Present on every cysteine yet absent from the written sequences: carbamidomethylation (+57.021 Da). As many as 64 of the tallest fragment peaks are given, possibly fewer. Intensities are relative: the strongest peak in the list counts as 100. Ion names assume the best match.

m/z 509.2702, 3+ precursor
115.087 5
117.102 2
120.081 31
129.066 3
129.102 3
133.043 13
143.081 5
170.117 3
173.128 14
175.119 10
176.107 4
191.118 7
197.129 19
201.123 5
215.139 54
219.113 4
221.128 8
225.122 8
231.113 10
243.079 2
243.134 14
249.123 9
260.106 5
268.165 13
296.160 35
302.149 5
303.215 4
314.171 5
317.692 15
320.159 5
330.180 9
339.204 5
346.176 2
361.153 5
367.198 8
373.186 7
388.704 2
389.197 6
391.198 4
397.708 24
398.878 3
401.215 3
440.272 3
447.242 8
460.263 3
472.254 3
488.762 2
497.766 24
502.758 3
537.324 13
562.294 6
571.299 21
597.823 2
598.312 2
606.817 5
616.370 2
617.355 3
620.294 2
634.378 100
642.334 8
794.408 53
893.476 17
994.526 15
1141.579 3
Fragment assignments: y1 = 175.12, y2 = 303.22, y3 = 440.27, y4 = 537.32, y5 = 634.38, y5++ = 317.69, y6 = 794.41, y6++ = 397.71, y7 = 893.48, y7++ = 447.24, y8 = 994.53, y8++ = 497.77, y9++ = 571.30, y10++ = 606.82, y11++ = 642.33, b2 = 243.13, b3 = 314.17, y5-NH3 = 617.36, y6-NH3++ = 389.20, y8-H2O++ = 488.76, y9-H2O++ = 562.29, b2-H2O = 225.12, b3-H2O = 296.16, b4-H2O = 367.20, a2 = 215.14, int(AA-CO) = 115.09, int(AA) = 143.08, int(TV-CO) = 173.13, int(AF-CO) = 191.12, int(TV) = 201.12, int(AF) = 219.11, int(FT-CO) = 221.13, int(FT-H2O) = 231.11, int(FT) = 249.12, int(VC) = 260.11, int(AFT-H2O) = 302.15, int(AFT) = 320.16, int(TVC) = 361.15, int(AAFT) = 391.20, int(PPHK) = 460.26, imm F = 120.08, imm C(cam) = 133.04
Candidate: ELAAFTVCPPHKR
Chance of being right: 0.99
Alternatives: none
Mods: only the fixed ones | Chemical formula: C68H108N20O18S | Precursor error: +1.1 ppm | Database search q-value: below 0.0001 | From protein: Bifunctional cytochrome P450/NADPH--P450 reductase (BATR1942_01195, A0ABN3Z921) | Location: 779-791 | Organism: Bacillus atrophaeus | Observed mass: 1524.789 Da | Residues the ladder does not order: E1-L2

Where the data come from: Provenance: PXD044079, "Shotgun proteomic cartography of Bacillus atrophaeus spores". The analysed material came from Bacillus atrophaeus ATCC 9372. Enzymatic digestion was performed using trypsin. These spectra were measured on Q Exactive HF.